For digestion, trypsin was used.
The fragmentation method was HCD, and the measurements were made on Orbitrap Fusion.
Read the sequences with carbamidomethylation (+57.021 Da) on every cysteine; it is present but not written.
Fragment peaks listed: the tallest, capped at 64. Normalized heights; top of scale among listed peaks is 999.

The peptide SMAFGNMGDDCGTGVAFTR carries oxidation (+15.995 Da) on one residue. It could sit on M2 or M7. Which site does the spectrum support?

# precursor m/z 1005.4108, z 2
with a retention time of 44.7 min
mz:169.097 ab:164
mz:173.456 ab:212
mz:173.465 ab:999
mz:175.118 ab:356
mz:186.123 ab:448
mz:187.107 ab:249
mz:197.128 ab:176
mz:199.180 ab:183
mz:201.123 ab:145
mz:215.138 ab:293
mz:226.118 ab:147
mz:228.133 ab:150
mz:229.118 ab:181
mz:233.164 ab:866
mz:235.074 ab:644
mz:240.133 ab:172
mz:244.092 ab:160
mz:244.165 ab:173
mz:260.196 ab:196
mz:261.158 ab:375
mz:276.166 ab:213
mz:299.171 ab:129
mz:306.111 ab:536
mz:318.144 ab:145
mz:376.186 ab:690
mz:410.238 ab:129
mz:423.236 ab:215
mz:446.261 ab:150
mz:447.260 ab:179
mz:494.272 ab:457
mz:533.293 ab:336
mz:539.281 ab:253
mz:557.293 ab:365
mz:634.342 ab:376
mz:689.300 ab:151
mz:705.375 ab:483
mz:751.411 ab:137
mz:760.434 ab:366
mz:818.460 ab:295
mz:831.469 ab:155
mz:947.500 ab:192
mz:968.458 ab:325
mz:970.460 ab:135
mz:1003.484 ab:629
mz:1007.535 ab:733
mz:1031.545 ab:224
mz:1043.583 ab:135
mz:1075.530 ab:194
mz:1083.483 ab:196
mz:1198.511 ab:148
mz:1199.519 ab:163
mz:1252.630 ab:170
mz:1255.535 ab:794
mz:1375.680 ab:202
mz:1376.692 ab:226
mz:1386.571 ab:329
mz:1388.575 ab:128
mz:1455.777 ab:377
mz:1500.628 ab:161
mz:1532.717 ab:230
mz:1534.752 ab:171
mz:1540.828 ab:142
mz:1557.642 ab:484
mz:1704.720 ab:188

Assigned site M2: SM[Oxidation]AFGNMGDDCGTGVAFTR. Ion evidence (b(2) at 235.074, b(3) at 306.111 and y(15) at 1557.642) fits M2, not M7.

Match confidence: very high, 99%
Peak identities: {"175.118": "y(1)", "228.133": "int GVA", "235.074": "b(2)", "276.166": "y(2)", "306.111": "b(3)", "423.236": "y(3)", "494.272": "y(4)", "751.411": "y(7)", "968.458": "y(9)", "1083.483": "y(10)", "1198.511": "y(11)", "1199.519": "y(11) isotope", "1255.535": "y(12)", "1386.571": "y(13)", "1500.628": "y(14)", "1557.642": "y(15)", "1704.720": "y(16)"}